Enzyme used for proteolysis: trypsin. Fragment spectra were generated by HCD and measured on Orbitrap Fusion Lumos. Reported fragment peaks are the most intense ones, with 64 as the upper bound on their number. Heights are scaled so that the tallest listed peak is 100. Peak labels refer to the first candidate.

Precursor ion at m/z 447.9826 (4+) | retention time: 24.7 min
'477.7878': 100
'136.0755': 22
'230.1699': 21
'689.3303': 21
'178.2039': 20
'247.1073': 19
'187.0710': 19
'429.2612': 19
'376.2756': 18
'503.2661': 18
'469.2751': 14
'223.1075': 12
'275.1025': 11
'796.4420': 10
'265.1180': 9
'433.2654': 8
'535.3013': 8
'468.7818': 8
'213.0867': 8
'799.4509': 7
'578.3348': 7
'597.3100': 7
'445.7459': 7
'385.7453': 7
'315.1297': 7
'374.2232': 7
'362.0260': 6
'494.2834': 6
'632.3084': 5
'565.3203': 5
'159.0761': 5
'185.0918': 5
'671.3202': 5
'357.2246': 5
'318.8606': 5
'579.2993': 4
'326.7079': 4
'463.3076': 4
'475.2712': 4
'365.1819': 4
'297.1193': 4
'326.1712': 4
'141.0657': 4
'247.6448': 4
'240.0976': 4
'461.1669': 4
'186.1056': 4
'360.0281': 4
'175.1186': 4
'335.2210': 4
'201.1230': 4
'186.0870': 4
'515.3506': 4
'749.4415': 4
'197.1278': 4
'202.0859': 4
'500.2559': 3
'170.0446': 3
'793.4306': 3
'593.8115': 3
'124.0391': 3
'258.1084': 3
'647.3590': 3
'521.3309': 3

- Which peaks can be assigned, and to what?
  376.2756 = y1+, 335.2210 = y3++, 385.7453 = y4++, 429.2612 = y5++, 477.7878 = y6++, 318.8606 = y6+++, 535.3013 = y7++, 515.3506 = y2-NH3+, 326.7079 = y3-NH3++, 468.7818 = y6-H2O++, 469.2751 = y6-NH3++, 647.3590 = y9-NH3++, 275.1025 = b2-H2O+, 461.1669 = b4-H2O+, 265.1180 = a2+, 159.0761 = internal-GE-CO, 185.0918 = internal-PS, 187.0710 = internal-GE, 213.0867 = internal-DP, 240.0976 = internal-EQ-H2O, 258.1084 = internal-EQ, 297.1193 = internal-GEQ-H2O, 315.1297 = internal-GEQ, 326.1712 = internal-IDP, 579.2993 = internal-PSTHR, 136.0755 = imm. Y, 230.1699 = intact tag

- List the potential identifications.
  {"EYGEQIDPSTHRK[+229.1629]": "99%"}

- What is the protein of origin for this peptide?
  Protein canopy homolog 2 (Cnpy2, Q9QXT0), residues 91 to 103.

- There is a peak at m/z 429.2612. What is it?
  Peak at m/z 429.2612, assigned y5++: the last 5 residues (STHRK), charge 2+.

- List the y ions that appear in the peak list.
  y1, y3, y4, y5, y6 and y7.

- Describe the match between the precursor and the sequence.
  The m/z calculates to 447.9824, so the error is +0.4 ppm.